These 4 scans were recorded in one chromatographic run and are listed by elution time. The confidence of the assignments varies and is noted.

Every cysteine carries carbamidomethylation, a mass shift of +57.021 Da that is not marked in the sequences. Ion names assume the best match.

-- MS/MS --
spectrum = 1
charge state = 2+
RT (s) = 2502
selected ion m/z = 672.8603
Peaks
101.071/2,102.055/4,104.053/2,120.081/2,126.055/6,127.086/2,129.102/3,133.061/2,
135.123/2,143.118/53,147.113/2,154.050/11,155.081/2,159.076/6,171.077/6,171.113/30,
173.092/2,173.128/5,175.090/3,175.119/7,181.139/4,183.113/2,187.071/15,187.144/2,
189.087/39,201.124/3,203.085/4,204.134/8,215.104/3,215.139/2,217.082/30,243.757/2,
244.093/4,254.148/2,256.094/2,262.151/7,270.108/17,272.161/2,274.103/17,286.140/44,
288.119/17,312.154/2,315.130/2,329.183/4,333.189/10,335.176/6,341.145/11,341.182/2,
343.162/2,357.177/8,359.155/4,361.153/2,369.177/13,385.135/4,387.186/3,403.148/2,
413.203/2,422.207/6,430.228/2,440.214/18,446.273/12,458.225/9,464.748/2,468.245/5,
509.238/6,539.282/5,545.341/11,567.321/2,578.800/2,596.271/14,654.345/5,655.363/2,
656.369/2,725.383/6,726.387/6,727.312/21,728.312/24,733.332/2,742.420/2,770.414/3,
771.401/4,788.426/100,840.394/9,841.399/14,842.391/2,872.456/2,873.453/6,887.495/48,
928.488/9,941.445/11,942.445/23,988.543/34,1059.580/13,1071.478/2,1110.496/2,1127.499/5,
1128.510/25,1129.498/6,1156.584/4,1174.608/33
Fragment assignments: y1 +R = 175.119, y2 +S = 262.151, y3 +A = 333.189, y4 +L = 446.273, y5 +V = 545.341, y7 +N[+0.9840]Q = 788.426, y8 +V = 887.495, y9 +T = 988.543, y10 +A = 1059.580, y11 +D = 1174.608, b2 +AV = 171.113, b3 +D = 286.140, b4 +A = 357.177, b5 +T = 458.225, y6-NH3 = 656.369, y7-H2O = 770.414, y7-NH3 = 771.401, y11-H2O 2+ = 578.800, b5-H2O = 440.214, b6-H2O = 539.282, a2 = 143.118, a4 = 329.183, a5 = 430.228, int. AT-H2O = 155.081, int. AS = 159.076, int. AT = 173.092, int. TV-CO = 173.128, int. TV-H2O = 183.113, int. DA = 187.071, int. TV = 201.124, int. VD = 215.104, int. N[+0.9840]Q = 244.093, int. ATV-H2O = 254.148, int. DAT-H2O = 270.108, int. ATV = 272.161, int. DAT = 288.119, int. VN[+0.9840]Q = 343.162, int. VDAT = 387.186, immonium Q = 101.071
First choice: AVDATVN[+0.9840]QVLASR
Probability: 65%
Competing matches: AVDATVNQ[+0.9840]VLASR 30%
Too few site-determining ions to place the modification firmly.
Source protein: Protein disulfide-isomerase A6 (PDIA6, Q15084)

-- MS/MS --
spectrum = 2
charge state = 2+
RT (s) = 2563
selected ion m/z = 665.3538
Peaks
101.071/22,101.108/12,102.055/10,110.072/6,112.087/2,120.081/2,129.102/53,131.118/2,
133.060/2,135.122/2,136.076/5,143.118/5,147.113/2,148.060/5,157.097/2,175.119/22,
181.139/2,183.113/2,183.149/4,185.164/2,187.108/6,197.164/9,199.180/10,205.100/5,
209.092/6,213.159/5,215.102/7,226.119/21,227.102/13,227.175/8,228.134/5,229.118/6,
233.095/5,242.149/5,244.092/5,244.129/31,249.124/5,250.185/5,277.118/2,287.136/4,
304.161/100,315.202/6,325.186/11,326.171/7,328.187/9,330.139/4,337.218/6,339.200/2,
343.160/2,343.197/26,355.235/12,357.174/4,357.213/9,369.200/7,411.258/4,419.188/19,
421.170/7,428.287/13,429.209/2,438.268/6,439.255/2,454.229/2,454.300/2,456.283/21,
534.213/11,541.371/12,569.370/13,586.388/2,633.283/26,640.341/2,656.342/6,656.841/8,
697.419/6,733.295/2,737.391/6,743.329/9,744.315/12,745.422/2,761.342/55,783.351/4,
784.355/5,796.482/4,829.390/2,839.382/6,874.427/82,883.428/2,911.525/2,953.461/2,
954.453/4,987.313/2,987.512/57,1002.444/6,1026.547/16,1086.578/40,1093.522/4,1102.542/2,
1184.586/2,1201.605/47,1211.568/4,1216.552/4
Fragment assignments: y1 +R = 175.119, y2 +E = 304.161, y3 +D = 419.188, y4 +D = 534.213, y5 +V = 633.283, y6 +Q = 761.342, y7 +L = 874.427, y8 +L = 987.512, y9 +V = 1086.578, y10 +D = 1201.605, b2 +KD = 244.129, b3 +V = 343.197, b4 +L = 456.283, b5 +L = 569.370, b6 +Q = 697.419, b8 +VD = 911.525, b9 +D = 1026.547, y2-NH3 = 287.136, y6-H2O = 743.329, y6-NH3 = 744.315, y10-NH3 = 1184.586, b2-H2O = 226.119, b2-NH3 = 227.102, b3-H2O = 325.186, b3-NH3 = 326.171, b4-H2O = 438.268, b4-NH3 = 439.255, a1 = 101.108, a3 = 315.202, a4 = 428.287, a5 = 541.371, p-NH3 2+ = 656.841, int. VL-CO = 185.164, int. DV-CO = 187.108, int. LL-CO = 199.180, int. VL = 213.159, int. DV = 215.102, int. LL = 227.175, int. QV = 228.134, int. LQ = 242.149, int. DVL = 328.187, int. QVD = 343.160, int. LLQ = 355.235, int. VLLQ = 454.300, immonium Q = 101.071, immonium E = 102.055, immonium R-NH3 = 112.087
First choice: KDVLLQVDDER
Probability: 99%
Molecular formula: C56H96N16O21; Source protein: Myosin-9 (MYH9, P35579)

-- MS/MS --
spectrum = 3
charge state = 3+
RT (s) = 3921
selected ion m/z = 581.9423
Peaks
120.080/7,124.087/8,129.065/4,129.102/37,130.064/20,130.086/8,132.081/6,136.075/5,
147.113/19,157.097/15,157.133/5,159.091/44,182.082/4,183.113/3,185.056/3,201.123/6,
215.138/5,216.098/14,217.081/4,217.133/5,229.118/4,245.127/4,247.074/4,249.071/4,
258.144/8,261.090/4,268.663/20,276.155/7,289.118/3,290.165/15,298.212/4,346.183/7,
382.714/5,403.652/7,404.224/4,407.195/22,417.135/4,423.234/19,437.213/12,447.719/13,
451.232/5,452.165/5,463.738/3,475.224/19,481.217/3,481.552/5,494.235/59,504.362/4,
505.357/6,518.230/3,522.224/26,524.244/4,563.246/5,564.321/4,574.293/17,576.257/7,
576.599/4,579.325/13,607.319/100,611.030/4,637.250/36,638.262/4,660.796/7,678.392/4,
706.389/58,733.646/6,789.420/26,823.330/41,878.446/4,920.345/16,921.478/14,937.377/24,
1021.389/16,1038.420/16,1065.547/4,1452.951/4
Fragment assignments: y1 +K = 147.113, y2 +E = 276.155, y3 +M = 407.195, y4 +D = 522.224, y5 +D = 637.250, y6 +W = 823.330, y7 +N = 937.377, y8 +T = 1038.420, y9 2+ +I = 576.257, b1 +[+43.0058]-I = 157.097, b6 = 706.389, b7 2+ +T = 404.224, b8 +N = 921.478, y1-NH3 = 130.086, y6-NH3 2+ = 403.652, y7-NH3 = 920.345, y8-NH3 = 1021.389, b7-H2O = 789.420, b11-NH3 2+ = 660.796, a1 = 129.102, a2 = 258.144, a6 = 678.392, int. IT = 215.138, int. TN = 216.098, int. DM = 247.074, int. ME = 261.090, int. EHGI = 437.213, immonium W = 159.091
First choice: [+43.0058]-IEHGIITNWDDMEK
Probability: 90%
Molecular formula: C75H114N20O26S

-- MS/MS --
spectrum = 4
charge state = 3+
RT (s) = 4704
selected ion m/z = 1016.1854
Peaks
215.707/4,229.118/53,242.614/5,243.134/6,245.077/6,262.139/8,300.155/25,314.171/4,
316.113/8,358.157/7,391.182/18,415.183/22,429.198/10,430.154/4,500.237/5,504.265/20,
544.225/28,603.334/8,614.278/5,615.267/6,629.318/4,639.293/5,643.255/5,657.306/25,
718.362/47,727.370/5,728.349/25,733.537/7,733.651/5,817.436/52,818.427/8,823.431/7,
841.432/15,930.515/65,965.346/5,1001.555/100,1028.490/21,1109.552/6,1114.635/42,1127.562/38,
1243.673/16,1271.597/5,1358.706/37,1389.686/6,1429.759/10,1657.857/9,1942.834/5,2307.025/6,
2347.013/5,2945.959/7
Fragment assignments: y2 +DK = 262.139, y3 +E = 391.182, y4 +I = 504.265, y5 +V = 603.334, y6 +D = 718.362, y7 +V = 817.436, y8 +L = 930.515, y9 +A = 1001.555, y10 +L = 1114.635, y11 +E = 1243.673, y12 +D = 1358.706, y13 +A = 1429.759, y15 +DL = 1657.857, b13 = 1389.686, int. DL = 229.118, int. EL = 243.134, int. DE = 245.077, int. DLA = 300.155, int. ELA = 314.171, int. ADE = 316.113, int. DLAD = 415.183, int. LADE = 429.198
First choice: [+43.0058]-AVGMACAISILMKDLADELALVDVIEDK
Probability: 90%
Molecular formula: C131H224N32O44S3; Source protein: L-lactate dehydrogenase A chain (LDHA, P00338)

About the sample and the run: The sample under study is from Homo sapiens. Experimental condition: strain: HCA2-hTert; material: primary fibroblasts; genotype: ATG7 knockout; treatment: heavy SILAC labeling (13C6 Arg, 13C6 Lys); time: 2 days of labeling; medium: SILAC MEM with 15% dialyzed FBS; setting: confluent quiescent culture. Peptide fragmentation: HCD.